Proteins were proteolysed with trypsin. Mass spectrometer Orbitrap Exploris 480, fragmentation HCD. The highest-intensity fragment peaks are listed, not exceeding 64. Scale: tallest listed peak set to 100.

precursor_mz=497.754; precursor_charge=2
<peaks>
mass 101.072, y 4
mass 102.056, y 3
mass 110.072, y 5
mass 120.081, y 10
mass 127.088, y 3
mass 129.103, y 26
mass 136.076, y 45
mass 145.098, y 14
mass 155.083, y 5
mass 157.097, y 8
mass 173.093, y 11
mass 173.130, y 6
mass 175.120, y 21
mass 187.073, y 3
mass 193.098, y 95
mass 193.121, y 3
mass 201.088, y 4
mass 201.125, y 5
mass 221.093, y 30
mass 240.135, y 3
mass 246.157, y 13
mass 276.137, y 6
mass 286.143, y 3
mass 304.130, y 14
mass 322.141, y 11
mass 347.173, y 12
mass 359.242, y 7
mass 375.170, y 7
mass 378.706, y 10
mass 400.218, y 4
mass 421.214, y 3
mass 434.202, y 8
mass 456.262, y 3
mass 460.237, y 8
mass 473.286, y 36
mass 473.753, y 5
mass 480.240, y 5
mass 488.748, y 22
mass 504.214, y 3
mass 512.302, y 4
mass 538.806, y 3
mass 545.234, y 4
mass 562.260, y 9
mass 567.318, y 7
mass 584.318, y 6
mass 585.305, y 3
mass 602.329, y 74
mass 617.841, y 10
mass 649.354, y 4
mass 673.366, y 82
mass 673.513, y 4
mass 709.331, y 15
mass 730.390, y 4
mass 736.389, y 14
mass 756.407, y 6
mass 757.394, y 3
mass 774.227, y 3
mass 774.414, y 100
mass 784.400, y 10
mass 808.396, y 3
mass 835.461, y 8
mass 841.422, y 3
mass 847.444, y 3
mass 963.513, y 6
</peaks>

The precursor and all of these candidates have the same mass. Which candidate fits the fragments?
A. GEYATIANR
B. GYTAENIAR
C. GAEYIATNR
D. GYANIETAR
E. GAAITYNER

B, namely GYTAENIAR.

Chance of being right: 99%
Fragment annotation: 175.12 (y(1)+) | 246.16 (y(2)+) | 359.24 (y(3)+) | 473.29 (y(4)+) | 602.33 (y(5)+) | 673.37 (y(6)+) | 774.41 (y(7)+) | 221.09 (b(2)+) | 322.14 (b(3)+) | 456.26 (y(4)-NH3+) | 584.32 (y(5)-H2O+) | 585.31 (y(5)-NH3+) | 756.41 (y(7)-H2O+) | 757.39 (y(7)-NH3+) | 378.71 (y(7)-H2O++) | 460.24 (y(8)-H2O++) | 304.13 (b(3)-H2O+) | 375.17 (b(4)-H2O+) | 504.21 (b(5)-H2O+) | 193.10 (a(2)+) | 488.75 (p-H2O++) | 145.10 (internal TA-CO) | 155.08 (internal TA-H2O) | 173.09 (internal TA) | 201.09 (internal AE) | 102.06 (immonium E) | 136.08 (immonium Y)
Probable co-eluting peptide: GVVTGIQVSHSHIR [z=3] - 157.10 (b(2)+) | 649.35 (y(5)+) | 736.39 (y(6)+) | 835.46 (y(7)+) | 963.51 (y(8)+)